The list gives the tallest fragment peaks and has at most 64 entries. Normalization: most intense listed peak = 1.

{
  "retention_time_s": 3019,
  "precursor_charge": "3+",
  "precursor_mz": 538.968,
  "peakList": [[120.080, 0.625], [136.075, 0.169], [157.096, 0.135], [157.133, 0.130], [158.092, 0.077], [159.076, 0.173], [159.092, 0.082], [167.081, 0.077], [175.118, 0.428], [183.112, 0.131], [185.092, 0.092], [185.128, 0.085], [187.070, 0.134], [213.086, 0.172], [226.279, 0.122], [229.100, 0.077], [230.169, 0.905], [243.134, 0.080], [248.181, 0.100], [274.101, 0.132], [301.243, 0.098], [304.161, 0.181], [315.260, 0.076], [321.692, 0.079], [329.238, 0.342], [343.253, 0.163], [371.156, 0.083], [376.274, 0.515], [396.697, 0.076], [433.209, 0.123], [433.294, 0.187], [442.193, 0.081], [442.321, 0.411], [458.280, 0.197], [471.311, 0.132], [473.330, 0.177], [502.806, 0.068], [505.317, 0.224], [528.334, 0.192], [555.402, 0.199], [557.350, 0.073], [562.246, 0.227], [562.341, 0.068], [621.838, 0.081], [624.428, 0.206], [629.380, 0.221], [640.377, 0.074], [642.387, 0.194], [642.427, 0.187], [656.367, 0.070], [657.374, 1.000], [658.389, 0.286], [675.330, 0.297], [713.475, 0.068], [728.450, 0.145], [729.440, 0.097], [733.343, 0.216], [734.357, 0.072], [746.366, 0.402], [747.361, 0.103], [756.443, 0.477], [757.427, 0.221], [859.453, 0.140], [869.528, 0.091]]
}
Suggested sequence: [TMT6plex]-LQGEVLALEEER
Probability: 99%
PTMs: a TMT 6/10/11-plex tag on the N-terminus
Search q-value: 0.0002
Organism: Homo sapiens
Neutral mass: 1613.882 Da
Residues the ladder does not order: none
Ion assignments:
175.118 → y_1
304.161 → y_2
562.246 → y_4
675.330 → y_5
746.366 → y_6
859.453 → y_7
343.253 → b_1
471.311 → b_2
528.334 → b_3
657.374 → b_4
756.443 → b_5
869.528 → b_6
158.092 → y_1-17
315.260 → a_1
629.380 → a_4
728.450 → a_5
230.169 → intact tag

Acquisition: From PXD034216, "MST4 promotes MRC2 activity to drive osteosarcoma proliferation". organism=Homo sapiens. Conditions of this sample: strain: SaOS-2; material: osteosarcoma cells; tmt mix: MST4 overexpression and empty vector control, three replicates each. The digesting enzyme was trypsin. Mass spectrometer: Orbitrap Fusion. Fragmentation method: HCD.